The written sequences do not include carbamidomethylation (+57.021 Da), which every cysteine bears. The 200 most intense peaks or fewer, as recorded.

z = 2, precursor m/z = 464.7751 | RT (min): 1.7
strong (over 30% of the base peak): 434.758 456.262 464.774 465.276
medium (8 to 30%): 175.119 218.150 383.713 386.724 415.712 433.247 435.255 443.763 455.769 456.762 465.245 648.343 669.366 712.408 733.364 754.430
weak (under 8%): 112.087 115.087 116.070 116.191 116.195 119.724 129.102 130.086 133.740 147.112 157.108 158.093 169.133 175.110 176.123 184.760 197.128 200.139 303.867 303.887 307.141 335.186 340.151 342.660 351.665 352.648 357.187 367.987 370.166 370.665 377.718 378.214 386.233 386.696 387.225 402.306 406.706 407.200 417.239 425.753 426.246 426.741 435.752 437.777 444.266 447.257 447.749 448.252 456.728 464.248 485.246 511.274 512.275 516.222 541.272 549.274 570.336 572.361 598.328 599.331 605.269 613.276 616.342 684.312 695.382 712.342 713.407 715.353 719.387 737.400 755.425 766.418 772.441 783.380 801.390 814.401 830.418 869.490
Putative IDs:
* RAEQLRR (favoured)
Peak assignments:
imm R-NH3: 112.087
y1-H2O: 157.108
y1-NH3: 158.093
y1: 175.119
y1 isotope: 176.123
b3: 357.187
b6^2: 377.718
y6-NH3^2: 378.214
y6^2: 386.724
y6^2 isotope: 387.225
prec-H2O^2: 455.769
prec-NH3^2: 456.262
prec-NH3^2 isotope: 456.762
prec^2: 464.774
prec^2 isotope: 465.276
b4: 485.246
a5: 570.336
y4: 572.361
b5: 598.328
b5 isotope: 599.331
b6-NH3: 737.400
b6: 754.430
y6: 772.441

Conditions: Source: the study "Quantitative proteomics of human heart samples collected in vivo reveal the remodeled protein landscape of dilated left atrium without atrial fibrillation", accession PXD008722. The sample material stems from Homo sapiens. The digesting enzyme was trypsin. Acquisition details: instrument Q Exactive, fragmentation HCD.